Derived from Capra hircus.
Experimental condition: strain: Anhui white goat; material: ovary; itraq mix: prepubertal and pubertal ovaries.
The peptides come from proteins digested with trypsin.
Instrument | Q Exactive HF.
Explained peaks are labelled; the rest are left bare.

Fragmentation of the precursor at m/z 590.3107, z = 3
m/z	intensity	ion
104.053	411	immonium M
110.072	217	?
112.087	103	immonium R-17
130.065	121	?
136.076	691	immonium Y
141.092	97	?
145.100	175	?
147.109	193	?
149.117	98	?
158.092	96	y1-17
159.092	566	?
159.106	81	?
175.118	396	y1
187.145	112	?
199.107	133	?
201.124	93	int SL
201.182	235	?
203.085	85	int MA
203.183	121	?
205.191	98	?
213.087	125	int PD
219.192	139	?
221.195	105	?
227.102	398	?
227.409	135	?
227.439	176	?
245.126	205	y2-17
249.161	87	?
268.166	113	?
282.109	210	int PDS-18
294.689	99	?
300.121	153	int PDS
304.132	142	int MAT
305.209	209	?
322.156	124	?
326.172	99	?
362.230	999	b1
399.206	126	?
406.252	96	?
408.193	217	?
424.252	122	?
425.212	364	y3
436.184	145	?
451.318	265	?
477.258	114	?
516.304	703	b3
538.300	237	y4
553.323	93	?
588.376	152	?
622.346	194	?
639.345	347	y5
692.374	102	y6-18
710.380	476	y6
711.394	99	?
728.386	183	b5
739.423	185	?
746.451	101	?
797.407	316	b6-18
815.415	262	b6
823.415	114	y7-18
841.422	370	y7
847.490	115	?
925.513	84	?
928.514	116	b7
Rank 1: [iTRAQ8plex]-GPGPDSLMATLYSR
P(correct): 99%
Calculated monoisotopic mass: 1767.9132 Da
Mass error: -1.7 ppm
Explained intensity: 55%
Bonds covered: 10 of 13
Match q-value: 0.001
Protein match: Prostaglandin-H2 D-isomerase (PTGDS, A0A452DS19)
Precursor neutral mass: 1767.910 Da
Residues the ladder does not order: P2-G3, P4-D5, Y12-S13